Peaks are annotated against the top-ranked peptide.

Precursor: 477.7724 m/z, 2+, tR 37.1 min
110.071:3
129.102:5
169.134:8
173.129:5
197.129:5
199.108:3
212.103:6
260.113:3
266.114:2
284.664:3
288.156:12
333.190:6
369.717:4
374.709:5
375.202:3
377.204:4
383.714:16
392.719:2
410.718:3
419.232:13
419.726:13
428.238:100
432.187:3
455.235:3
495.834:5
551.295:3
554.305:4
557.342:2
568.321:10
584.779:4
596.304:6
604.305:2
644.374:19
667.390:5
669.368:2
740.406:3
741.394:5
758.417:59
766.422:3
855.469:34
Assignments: y8^2 = 428.238, y7 = 758.417, y8 = 855.469, y6 = 644.374, y8-18^2 = 419.232, y8-17^2 = 419.726, y3 = 288.156, internal PNSRI = 568.321, a2 = 169.134, internal PN = 212.103, b6 = 667.390, b2 = 197.129, y7-17 = 741.394, b5 = 554.305, internal PNSR = 455.235, internal PT = 199.108, y7-18 = 740.406, y5 = 557.342
Call: VPNSRIPTA
How sure: very high, 99%
Molecular formula: C41H71N13O13
Precursor error: +0.9 ppm
Cleavages seen: 6 of 8
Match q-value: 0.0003
Residues the ladder does not order: P7-A9

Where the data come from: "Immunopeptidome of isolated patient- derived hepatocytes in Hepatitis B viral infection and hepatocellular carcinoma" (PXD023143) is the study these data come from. The origin of the sample is Homo sapiens. Sample conditions: extract: HLA-I bound peptides (immunoprecipitation). The peptides under study were measured in the absence of a protease digestion step. Instrument = Orbitrap Fusion Lumos; fragmentation = HCD.